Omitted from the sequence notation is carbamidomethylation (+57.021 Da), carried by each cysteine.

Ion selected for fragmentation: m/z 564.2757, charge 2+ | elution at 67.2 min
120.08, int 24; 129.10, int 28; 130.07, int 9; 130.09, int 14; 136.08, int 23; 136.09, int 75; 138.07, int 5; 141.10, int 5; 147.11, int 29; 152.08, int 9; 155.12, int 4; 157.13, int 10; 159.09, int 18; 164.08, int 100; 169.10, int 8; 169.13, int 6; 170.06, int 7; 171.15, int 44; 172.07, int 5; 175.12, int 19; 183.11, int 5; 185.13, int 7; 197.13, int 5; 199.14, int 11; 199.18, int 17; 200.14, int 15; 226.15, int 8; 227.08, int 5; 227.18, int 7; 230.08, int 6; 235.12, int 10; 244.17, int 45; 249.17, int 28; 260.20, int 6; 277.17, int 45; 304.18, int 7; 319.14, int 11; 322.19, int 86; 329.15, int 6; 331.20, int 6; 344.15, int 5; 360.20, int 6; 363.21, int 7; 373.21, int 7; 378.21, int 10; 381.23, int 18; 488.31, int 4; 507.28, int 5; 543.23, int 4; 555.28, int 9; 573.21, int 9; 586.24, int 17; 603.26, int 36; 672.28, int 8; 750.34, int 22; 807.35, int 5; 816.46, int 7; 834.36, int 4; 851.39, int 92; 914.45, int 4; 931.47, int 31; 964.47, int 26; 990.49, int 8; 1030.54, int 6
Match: [Delta:H(2)C(2)]-HLTFPGNCR (confidence 85%)
Modified residues: an acetaldehyde adduct on the N-terminus; Monoisotopic mass: 1126.5342 Da; Precursor error: +2.3 ppm; Backbone bonds with an ion: 4 of 8; Observed mass: 1126.537 Da; Stretches of unproven order: F4-C8
Matched peaks:
120.08, int 24 (immonium F); 129.10, int 28 (unassigned); 130.07, int 9 (unassigned); 130.09, int 14 (unassigned); 136.08, int 23 (unassigned); 136.09, int 75 (a1); 138.07, int 5 (unassigned); 141.10, int 5 (unassigned); 147.11, int 29 (unassigned); 152.08, int 9 (unassigned); 155.12, int 4 (unassigned); 157.13, int 10 (unassigned); 159.09, int 18 (unassigned); 164.08, int 100 (b1); 169.10, int 8 (unassigned); 169.13, int 6 (unassigned); 170.06, int 7 (unassigned); 171.15, int 44 (unassigned); 172.07, int 5 (int(GN)); 175.12, int 19 (y1); 183.11, int 5 (unassigned); 185.13, int 7 (unassigned); 197.13, int 5 (unassigned); 199.14, int 11 (unassigned); 199.18, int 17 (unassigned); 200.14, int 15 (unassigned); 226.15, int 8 (unassigned); 227.08, int 5 (unassigned); 227.18, int 7 (unassigned); 230.08, int 6 (unassigned); 235.12, int 10 (unassigned); 244.17, int 45 (unassigned); 249.17, int 28 (a2); 260.20, int 6 (unassigned); 277.17, int 45 (b2); 304.18, int 7 (unassigned); 319.14, int 11 (unassigned); 322.19, int 86 (unassigned); 329.15, int 6 (unassigned); 331.20, int 6 (unassigned); 344.15, int 5 (unassigned); 360.20, int 6 (b3-H2O); 363.21, int 7 (unassigned); 373.21, int 7 (unassigned); 378.21, int 10 (b3); 381.23, int 18 (unassigned); 488.31, int 4 (unassigned); 507.28, int 5 (b4-H2O); 543.23, int 4 (unassigned); 555.28, int 9 (unassigned); 573.21, int 9 (unassigned); 586.24, int 17 (y5-NH3); 603.26, int 36 (unassigned); 672.28, int 8 (unassigned); 750.34, int 22 (y6); 807.35, int 5 (unassigned); 816.46, int 7 (unassigned); 834.36, int 4 (y7-NH3); 851.39, int 92 (y7); 914.45, int 4 (unassigned); 931.47, int 31 (unassigned); 964.47, int 26 (y8); 990.49, int 8 (unassigned); 1030.54, int 6 (unassigned)

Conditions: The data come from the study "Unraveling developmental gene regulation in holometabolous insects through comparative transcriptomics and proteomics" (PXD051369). Species of origin: Bombyx mori. Recorded for this sample: material: whole animal; time: egg, freshly laid (white); stage: egg. The peptides result from digestion with trypsin. The instrument in this experiment was Orbitrap Exploris 480; ions were fragmented by HCD.